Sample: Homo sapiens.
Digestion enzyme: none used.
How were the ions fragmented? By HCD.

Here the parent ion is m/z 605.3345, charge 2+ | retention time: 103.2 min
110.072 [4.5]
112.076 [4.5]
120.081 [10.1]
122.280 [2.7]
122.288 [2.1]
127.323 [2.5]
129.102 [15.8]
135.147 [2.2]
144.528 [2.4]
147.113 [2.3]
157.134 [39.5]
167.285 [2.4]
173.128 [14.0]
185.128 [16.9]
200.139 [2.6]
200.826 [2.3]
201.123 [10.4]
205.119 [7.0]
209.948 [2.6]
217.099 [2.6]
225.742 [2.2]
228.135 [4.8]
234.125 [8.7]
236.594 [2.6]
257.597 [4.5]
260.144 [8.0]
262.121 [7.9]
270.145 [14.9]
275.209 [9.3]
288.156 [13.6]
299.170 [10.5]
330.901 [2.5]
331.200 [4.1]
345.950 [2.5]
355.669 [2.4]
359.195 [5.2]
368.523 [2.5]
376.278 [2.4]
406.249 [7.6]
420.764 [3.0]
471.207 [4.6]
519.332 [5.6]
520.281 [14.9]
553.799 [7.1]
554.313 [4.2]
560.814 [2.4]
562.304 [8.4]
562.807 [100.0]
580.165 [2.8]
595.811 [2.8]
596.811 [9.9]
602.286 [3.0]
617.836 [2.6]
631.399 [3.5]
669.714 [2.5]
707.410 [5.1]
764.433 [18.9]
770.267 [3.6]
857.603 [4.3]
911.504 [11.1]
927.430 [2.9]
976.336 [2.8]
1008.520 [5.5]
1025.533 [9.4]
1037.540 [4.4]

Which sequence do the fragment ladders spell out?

Precursor (2+) at m/z 605.3345: neutral mass 1208.654 Da.

y series, read from the C-terminus, beginning at water plus a proton (19.018):
y1 147.113: +128.095 = K
y2 275.209: +128.096 = K
y3 406.249: +131.040 = M
y4 519.332: +113.083 = L/I
y6 707.410: +188.078 = possibly G + M, or S + T (order not shown)
y7 764.433: +57.023 = G
y8 911.504: +147.071 = F
y9 1025.533: +114.029 = N
What is left from the last y ion to MH+: 184.13 = possibly A + L/I (order not shown)

The b series goes from the N-terminus, and its starting value is a proton (1.007):
b2 185.128: +184.121 = possibly A + L/I (order not shown)
b3 299.170: +114.042 = N

Sequence with mass gaps: [184.121]NFG[188.078]LMKK. I and L are not distinguished.

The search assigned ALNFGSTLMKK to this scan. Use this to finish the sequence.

184.121 Da is AL, whose residues add up to 184.121.
188.078 Da is ST, whose residues add up to 188.080.
Peptide mass: 1208.659 Da (calculated).

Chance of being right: 99%
Matched peaks:
m/z 147.11: y1
m/z 275.21: y2
m/z 406.25: y3
m/z 519.33: y4
m/z 707.41: y6
m/z 764.43: y7
m/z 911.50: y8
m/z 1025.53: y9
m/z 185.13: b2
m/z 299.17: b3
m/z 129.10: y1-H2O
m/z 1008.52: y9-NH3
m/z 560.81: y10-H2O 2+
m/z 157.13: a2
m/z 359.20: int GSTL
m/z 120.08: imm(F)